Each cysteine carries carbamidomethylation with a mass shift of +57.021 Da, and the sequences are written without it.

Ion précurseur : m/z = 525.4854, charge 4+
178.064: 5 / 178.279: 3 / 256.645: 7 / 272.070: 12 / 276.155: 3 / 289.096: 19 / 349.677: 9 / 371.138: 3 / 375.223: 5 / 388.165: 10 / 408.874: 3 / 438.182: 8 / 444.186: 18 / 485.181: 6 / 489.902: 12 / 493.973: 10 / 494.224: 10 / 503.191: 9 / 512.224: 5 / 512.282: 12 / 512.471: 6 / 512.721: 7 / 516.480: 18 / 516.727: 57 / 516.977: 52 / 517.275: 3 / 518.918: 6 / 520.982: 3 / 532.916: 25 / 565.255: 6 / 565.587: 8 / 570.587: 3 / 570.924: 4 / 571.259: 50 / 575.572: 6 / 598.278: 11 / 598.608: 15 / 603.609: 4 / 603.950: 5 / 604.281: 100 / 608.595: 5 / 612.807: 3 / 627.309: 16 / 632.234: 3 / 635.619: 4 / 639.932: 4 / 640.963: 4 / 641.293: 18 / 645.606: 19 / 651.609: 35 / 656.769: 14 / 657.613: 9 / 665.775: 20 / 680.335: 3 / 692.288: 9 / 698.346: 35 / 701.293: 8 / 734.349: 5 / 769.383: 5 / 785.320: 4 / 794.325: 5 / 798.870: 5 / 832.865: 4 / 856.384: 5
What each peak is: 276.155 y2, 375.223 y3, 512.282 y4, 256.645 y4++, 627.309 y5, 698.346 y6, 349.677 y6++, 769.383 y7, 612.807 y11++, 408.874 y11+++, 734.349 y13++, 489.902 y13+++, 798.870 y14++, 532.916 y14+++, 856.384 y15++, 571.259 y15+++, 604.281 y16+++, 289.096 b2, 388.165 b3, 503.191 b4, 632.234 b5, 665.775 b11++, 701.293 b12++, 794.325 b14++, 575.572 b15+++, 608.595 b16+++, 651.609 b17+++, 680.335 y6-H2O, 272.070 b2-NH3, 371.138 b3-NH3, 485.181 b4-H2O, 656.769 b11-H2O++, 692.288 b12-H2O++, 785.320 b14-H2O++, 520.982 p-H2O++++
Top hit: CQVDENERQNGAAN[Deamidated]HVEK
Certainty: 99%
Competing matches: none
Mods: deamidation on N14; Elemental formula: C82H131N29O34S; Calculated monoisotopic mass: 2097.9134 Da; Mass error: -0.4 ppm; Backbone bonds with an ion: 12 of 17; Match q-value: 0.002; Source protein: Sodium/potassium/calcium exchanger 2 (Slc24a2, Q8BUN9); Protein's organism: Mus musculus

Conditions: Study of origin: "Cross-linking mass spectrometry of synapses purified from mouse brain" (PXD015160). The sample originates from Mus musculus. Proteins were cut into peptides with trypsin. Acquisition details: instrument LTQ Orbitrap, fragmentation CID.